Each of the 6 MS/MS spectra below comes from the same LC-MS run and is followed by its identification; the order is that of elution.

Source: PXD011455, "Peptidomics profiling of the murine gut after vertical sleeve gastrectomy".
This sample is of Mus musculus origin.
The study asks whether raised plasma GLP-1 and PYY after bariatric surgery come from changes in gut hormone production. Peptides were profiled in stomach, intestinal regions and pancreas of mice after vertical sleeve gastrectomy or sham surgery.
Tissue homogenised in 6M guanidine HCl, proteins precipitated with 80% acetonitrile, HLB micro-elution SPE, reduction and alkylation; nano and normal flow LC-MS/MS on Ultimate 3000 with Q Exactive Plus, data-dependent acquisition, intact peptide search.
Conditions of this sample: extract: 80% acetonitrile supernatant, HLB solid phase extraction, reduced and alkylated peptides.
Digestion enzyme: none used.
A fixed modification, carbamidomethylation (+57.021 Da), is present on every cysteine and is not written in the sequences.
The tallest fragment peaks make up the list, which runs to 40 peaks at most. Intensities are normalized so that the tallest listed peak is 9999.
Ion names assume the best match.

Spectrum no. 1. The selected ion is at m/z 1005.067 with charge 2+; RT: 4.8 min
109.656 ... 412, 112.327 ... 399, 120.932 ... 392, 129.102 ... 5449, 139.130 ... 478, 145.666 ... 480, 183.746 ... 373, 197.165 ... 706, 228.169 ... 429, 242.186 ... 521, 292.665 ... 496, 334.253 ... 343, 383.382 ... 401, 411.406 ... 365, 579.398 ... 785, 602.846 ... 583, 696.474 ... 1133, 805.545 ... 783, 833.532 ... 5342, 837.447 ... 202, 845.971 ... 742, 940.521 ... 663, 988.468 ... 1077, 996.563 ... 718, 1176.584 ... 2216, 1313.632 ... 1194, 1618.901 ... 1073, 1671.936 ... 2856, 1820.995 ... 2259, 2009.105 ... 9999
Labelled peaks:
228.169  b2+
242.186  internal-LK
579.398  b5-H2O+
696.474  b6+
833.532  b7+
996.563  p-NH3++
1176.584  y12+
1313.632  y13+
1618.901  b15+
1671.936  b16-H2O+
1820.995  b17+
2009.105  p+
Top hit: KVLKQVHPDTGISSKAMGI (prob. 0.90)

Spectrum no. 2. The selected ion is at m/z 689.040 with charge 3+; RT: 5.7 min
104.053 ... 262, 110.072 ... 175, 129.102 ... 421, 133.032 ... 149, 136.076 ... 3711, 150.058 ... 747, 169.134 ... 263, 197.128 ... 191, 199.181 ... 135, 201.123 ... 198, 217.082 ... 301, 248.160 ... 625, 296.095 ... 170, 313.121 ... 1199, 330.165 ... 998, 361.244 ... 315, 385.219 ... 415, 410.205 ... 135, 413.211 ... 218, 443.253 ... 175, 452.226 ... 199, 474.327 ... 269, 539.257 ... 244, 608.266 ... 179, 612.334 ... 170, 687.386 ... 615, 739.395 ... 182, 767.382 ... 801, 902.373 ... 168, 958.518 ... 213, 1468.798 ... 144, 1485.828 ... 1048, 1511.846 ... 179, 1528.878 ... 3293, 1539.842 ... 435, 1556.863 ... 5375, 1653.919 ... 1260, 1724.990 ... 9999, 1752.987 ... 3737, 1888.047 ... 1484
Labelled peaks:
104.053  imm(M)
136.076  imm(Y)
150.058  y1+
169.134  internal-PV-CO
197.128  internal-PV
199.181  a2+
313.121  y2+
385.219  internal-ERV
1468.798  b14-NH3+
1485.828  b14+
1528.878  a15+
1539.842  b15-NH3+
1556.863  b15+
1653.919  b16+
1724.990  a17+
1752.987  b17+
Top hit: LLRKGNYAERVGAGAPVYM (prob. 0.90)

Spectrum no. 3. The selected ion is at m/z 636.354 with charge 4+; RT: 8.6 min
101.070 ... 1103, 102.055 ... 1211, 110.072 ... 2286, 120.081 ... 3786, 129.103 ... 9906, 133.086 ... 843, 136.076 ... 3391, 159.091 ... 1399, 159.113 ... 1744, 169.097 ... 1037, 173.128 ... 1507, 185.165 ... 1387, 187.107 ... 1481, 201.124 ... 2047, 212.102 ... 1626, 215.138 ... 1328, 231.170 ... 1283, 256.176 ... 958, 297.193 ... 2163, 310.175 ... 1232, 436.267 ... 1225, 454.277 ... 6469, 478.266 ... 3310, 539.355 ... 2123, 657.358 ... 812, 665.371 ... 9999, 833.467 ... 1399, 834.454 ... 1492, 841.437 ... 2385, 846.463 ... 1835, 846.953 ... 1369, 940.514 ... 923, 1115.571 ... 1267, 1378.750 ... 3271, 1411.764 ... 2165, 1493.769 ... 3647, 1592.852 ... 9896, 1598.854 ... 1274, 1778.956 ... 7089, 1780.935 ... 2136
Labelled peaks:
102.055  imm(E)
120.081  b2-NH3++
136.076  imm(Y)
159.113  internal-VS-CO
169.097  internal-PA
187.107  internal-VS
212.102  internal-PN
215.138  internal-LT
256.176  b2+
297.193  internal-KPA
310.175  y2+
436.267  b4-H2O+
454.277  b4+
478.266  y4+
665.371  b6+
833.467  b8-H2O+
834.454  b8-NH3+
846.463  y14++
1378.750  b13+
1493.769  y12+
1592.852  y13+
1778.956  y15+
Top hit: RVPTPNVSVVDLTCRLEKPAKY (prob. 0.90)

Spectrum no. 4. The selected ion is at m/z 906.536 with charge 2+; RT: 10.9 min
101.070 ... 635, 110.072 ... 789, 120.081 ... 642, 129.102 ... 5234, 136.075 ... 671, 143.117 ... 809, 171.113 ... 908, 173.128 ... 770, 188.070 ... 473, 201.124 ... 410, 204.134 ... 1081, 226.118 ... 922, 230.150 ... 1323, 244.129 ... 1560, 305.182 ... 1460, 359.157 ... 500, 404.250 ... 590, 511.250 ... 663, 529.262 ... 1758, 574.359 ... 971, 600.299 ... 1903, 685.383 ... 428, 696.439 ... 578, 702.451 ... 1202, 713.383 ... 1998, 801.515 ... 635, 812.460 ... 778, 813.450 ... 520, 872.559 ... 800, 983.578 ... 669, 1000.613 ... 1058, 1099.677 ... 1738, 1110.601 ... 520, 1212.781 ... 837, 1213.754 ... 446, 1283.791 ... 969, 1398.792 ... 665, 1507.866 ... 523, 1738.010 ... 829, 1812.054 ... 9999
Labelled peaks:
101.070  imm(Q)
143.117  a2+
171.113  b2+
173.128  internal-VT-CO
201.124  internal-VT
204.134  y2+
230.150  internal-TK
244.129  internal-DK
305.182  y3+
359.157  internal-DKD
404.250  y4+
511.250  b5-H2O+
529.262  b5+
574.359  y6+
600.299  b6+
685.383  a7+
702.451  y7+
713.383  b7+
801.515  y8+
812.460  b8+
872.559  y9+
983.578  y10-NH3+
1000.613  y10+
1099.677  y11+
1110.601  b11+
1212.781  y12+
1283.791  y13+
1507.866  b15+
1738.010  y17-NH3+
1812.054  p+
Top hit: GIDKDAIVQAVKGLVTKG (prob. 0.99)

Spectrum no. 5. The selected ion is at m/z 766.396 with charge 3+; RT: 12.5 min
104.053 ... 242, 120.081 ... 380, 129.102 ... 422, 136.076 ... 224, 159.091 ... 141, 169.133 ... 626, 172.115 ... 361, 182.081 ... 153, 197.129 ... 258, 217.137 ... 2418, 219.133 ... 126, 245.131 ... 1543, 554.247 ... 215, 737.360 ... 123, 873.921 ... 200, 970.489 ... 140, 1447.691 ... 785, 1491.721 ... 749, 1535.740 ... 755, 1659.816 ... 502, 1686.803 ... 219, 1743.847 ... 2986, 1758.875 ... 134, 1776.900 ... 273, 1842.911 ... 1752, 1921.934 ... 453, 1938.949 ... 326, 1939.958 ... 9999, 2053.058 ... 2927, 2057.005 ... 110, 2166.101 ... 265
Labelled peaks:
104.053  imm(M)
120.081  imm(F)
136.076  imm(Y)
169.133  internal-PV-CO
182.081  y1+
197.129  internal-PV
217.137  a2+
245.131  b2+
737.360  b14-NH3++
970.489  y18++
1686.803  y15+
1743.847  y16+
1842.911  y17+
1921.934  y18-H2O+
1939.958  y18+
2053.058  y19+
2166.101  y20+
Top hit: MILPVGASSFREAMRIGAEVY (prob. 0.90)

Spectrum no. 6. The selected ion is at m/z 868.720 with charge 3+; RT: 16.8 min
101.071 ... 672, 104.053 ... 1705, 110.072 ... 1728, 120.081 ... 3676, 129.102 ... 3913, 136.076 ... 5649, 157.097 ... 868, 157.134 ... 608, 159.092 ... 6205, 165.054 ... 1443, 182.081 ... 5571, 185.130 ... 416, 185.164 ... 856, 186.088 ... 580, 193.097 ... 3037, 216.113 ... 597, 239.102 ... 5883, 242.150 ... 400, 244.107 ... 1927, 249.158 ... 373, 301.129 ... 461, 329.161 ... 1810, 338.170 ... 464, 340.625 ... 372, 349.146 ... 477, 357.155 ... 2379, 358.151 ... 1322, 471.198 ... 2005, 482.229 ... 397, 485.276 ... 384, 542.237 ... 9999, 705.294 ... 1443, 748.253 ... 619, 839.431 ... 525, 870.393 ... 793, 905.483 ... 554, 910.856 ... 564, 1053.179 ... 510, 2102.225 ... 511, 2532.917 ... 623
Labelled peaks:
101.071  imm(Q)
104.053  imm(M)
129.102  internal-VG-CO
136.076  imm(Y)
157.097  internal-VG
157.134  internal-AI-CO
159.092  imm(W)
182.081  y1+
185.130  internal-AI
186.088  internal-NA
216.113  internal-GW-CO
239.102  y2+
244.107  internal-GW
301.129  internal-WN
329.161  a3+
338.170  y3+
357.155  b3+
358.151  internal-GWN
471.198  b4+
542.237  b5+
705.294  b6+
Top hit: [Acetyl]-AGWNAYIDSLMADGTCQDAAIVGY (prob. 0.90)